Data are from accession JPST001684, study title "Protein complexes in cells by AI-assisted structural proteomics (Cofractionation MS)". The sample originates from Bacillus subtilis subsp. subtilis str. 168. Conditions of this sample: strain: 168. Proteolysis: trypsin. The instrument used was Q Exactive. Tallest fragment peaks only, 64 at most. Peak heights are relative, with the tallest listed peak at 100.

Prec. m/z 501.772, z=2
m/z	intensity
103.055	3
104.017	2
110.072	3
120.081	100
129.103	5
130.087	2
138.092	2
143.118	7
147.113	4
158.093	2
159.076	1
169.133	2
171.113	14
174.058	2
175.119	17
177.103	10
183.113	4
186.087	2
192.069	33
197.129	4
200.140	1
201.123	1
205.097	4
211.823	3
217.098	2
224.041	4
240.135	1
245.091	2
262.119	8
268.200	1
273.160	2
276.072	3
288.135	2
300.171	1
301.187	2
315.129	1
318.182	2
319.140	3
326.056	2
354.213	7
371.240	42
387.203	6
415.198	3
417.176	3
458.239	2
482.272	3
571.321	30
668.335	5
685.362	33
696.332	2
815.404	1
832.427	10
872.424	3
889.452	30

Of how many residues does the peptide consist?
Residues: 9.

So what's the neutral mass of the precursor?
The calculation (m/z − 1.00728) × 2 returns 1001.529 Da.

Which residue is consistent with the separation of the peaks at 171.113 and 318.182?
Between the peaks lies a gap of 147.069, matching phenylalanine (F), for which the residue mass is 147.068.

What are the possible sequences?
LGFNAEPVR (prob. 0.99)

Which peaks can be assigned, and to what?
175.119 = y(1) +R, 371.240 = y(3) +PV, 571.321 = y(5) +AE, 685.362 = y(6) +N, 832.427 = y(7) +F, 889.452 = y(8) +G, 171.113 = b(2) +LG, 318.182 = b(3) +F, 158.093 = y(1)-NH3, 354.213 = y(3)-NH3, 482.272 = y(4)-H2O, 668.335 = y(6)-NH3, 815.404 = y(7)-NH3, 872.424 = y(8)-NH3, 300.171 = b(3)-H2O, 415.198 = b(4)-NH3, 143.118 = a(2), 169.133 = internal-PV-CO, 177.103 = internal-GF-CO, 186.087 = internal-NA, 197.129 = internal-PV, 205.097 = internal-GF, 262.119 = internal-FN, 315.129 = internal-NAE, 319.140 = internal-GFN, 120.081 = immonium F

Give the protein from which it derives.
Manganese-dependent inorganic pyrophosphatase (ppaC, P37487), residues 30 to 38.